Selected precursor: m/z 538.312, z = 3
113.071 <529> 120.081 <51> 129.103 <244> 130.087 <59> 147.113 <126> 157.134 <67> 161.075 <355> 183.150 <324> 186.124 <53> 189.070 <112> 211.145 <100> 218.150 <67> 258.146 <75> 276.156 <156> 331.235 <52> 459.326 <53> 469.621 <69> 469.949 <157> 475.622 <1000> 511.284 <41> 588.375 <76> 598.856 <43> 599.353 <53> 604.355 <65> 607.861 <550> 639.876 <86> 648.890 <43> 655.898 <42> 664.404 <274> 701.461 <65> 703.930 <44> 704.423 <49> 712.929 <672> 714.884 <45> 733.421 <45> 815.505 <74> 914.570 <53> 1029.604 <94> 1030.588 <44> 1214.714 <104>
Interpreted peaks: 147.11 = y1, 218.15 = y2, 331.24 = y3, 459.33 = y4, 588.38 = y5, 701.46 = y6, 815.51 = y7, 914.57 = y8, 1029.60 = y9, 1214.71 = y11, 607.86 = y11^2+, 664.40 = y12^2+, 712.93 = y13^2+, 475.62 = y13^3+, 189.07 = b2, 129.10 = y1-H2O, 130.09 = y1-NH3, 598.86 = y11-H2O^2+, 599.35 = y11-NH3^2+, 703.93 = y13-H2O^2+, 704.42 = y13-NH3^2+, 161.08 = a2, 183.15 = internal-PI-CO, 186.12 = internal-GK, 211.15 = internal-PI, 258.15 = internal-EK
Proposed peptides:
* GMPIGKDVNLEKLAK, very high, 99%
Modifications: none
Molecular formula: C71H125N19O21S
Matched intensity: 77%
Backbone bonds with an ion: 12 of 14
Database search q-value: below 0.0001
Source protein: CDC48 cell division cycle protein family member (MMP0176, Q6M0U2)
Neutral mass: 1611.914 Da

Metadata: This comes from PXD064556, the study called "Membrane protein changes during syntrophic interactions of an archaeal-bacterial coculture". Species listed for the study: Nitratidesulfovibrio vulgaris str. Hildenborough and Methanococcus maripaludis S2. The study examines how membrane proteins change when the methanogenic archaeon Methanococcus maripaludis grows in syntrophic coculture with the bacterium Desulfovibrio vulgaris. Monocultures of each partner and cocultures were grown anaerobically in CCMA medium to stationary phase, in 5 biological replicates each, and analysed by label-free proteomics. Conditions of this sample: treatment: monoculture; material: whole cells; medium: CCMA medium, anaerobic, 37 °C; time: stationary phase. Digestion of the proteins employed trypsin. MS/MS on Orbitrap Exploris 480, fragmentation by HCD.